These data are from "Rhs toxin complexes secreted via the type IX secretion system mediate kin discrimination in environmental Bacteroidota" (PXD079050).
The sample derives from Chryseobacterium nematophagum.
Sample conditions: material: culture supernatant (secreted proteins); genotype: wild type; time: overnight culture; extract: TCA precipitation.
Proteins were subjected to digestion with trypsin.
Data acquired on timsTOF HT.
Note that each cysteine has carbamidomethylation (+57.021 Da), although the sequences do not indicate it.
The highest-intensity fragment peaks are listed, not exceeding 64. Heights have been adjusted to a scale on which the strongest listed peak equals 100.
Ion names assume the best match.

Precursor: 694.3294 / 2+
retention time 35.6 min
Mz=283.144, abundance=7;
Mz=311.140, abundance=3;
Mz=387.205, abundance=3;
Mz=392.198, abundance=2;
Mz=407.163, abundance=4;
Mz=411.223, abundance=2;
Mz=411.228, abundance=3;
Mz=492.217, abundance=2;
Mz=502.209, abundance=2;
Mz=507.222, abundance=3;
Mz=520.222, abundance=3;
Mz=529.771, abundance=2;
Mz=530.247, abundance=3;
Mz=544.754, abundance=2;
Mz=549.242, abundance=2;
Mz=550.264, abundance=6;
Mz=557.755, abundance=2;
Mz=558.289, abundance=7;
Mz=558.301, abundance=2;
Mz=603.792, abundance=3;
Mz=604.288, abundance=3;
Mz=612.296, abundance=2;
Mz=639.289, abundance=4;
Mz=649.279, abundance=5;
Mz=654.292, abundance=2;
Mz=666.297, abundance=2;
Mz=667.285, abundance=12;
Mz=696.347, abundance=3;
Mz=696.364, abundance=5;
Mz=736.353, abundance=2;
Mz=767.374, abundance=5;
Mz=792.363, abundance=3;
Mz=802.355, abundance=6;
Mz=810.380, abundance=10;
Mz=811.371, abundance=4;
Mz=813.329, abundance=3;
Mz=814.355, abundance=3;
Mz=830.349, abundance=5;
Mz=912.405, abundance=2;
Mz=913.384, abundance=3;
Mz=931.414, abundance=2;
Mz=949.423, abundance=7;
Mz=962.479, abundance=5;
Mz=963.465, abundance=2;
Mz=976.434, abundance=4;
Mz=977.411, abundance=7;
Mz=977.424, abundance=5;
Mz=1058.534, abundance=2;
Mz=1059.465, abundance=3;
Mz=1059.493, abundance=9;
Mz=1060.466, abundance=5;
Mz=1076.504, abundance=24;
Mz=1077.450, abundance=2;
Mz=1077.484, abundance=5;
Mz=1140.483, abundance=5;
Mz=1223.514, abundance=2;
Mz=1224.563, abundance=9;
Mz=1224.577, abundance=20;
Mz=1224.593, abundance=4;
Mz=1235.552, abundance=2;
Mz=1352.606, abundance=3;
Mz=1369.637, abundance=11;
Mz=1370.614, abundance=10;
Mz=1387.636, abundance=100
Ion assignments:
411.223	y3+ +YTK
558.289	y4+ +F
810.380	y6+ +DH
1077.484	y9+ +N(-17.03)GI
1224.563	y10+ +F
311.140	b2+ +YF
830.349	b7+
977.411	b8+ +F
1140.483	b9+ +Y
792.363	y6-H2O+
962.479	y8-H2O+
963.465	y8-NH3+
1059.493	y9-H2O+
1060.466	y9-NH3+
530.247	y9-H2O++
603.792	y10-H2O++
813.329	b7-NH3+
407.163	b7-NH3++
1223.514	b10-H2O+
283.144	a2+
802.355	a7+
949.423	a8+
1387.636	parent+
549.242	internal HFYT
ID: YFN(-17.03)GIDHFYTK
Probability correct: 35%
Alternatives: something else (65%)
Measured neutral mass: 1386.644 Da